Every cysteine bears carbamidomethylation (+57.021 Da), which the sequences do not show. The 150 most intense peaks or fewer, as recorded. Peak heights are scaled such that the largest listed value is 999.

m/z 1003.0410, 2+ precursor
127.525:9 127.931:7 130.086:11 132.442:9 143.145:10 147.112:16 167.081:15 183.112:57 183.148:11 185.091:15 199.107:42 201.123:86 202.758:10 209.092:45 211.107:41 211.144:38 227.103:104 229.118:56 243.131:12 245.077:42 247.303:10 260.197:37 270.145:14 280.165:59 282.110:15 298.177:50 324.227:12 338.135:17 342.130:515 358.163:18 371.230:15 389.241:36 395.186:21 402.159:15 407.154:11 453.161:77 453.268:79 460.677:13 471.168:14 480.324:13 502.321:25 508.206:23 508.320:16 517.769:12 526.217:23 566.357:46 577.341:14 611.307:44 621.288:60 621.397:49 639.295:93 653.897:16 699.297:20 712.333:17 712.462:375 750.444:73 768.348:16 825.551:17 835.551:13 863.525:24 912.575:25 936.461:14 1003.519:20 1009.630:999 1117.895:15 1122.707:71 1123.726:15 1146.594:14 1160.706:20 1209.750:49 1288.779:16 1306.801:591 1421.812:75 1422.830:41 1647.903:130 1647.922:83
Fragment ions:
- 130.086: y(1)-NH3
- 147.112: y(1)
- 167.081: internal PS-H2O
- 183.148: internal LP-CO
- 185.091: internal PS
- 199.107: internal EP-CO
- 201.123: a(2)
- 209.092: internal EP-H2O
- 211.107: b(2)-H2O
- 211.144: internal LP
- 227.103: internal EP
- 229.118: b(2)
- 245.077: internal ED
- 260.197: y(2)
- 280.165: internal PSL-H2O
- 298.177: internal PSL
- 324.227: internal LPL
- 342.130: internal PED
- 358.163: b(3)
- 371.230: y(3)-H2O
- 389.241: y(3)
- 453.268: internal PLLE
- 502.321: y(4)
- 526.217: internal PEDPS
- 566.357: internal PLLEI
- 621.397: internal PSLPLL
- 639.295: internal PEDPSL
- 653.897: y(12)^2
- 699.297: b(6)
- 712.462: y(6)
- 825.551: y(7)
- 912.575: y(8)
- 1009.630: y(9)
- 1122.707: y(10)
- 1209.750: y(11)
- 1288.779: y(12)-H2O
- 1306.801: y(12)
- 1421.812: y(13)
- 1647.922: y(15)
ID: EVEPEDPSLPSLPLLEIK - confident
Mods: none
Formula: C91H149N19O31
Error: +0.4 ppm
Matched intensity: 81%

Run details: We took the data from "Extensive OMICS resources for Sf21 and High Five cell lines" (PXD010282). Organisms in this study: Spodoptera frugiperda and Trichoplusia ni. Digestion was done with trypsin. Note that fragments of known charge are reported as if singly charged.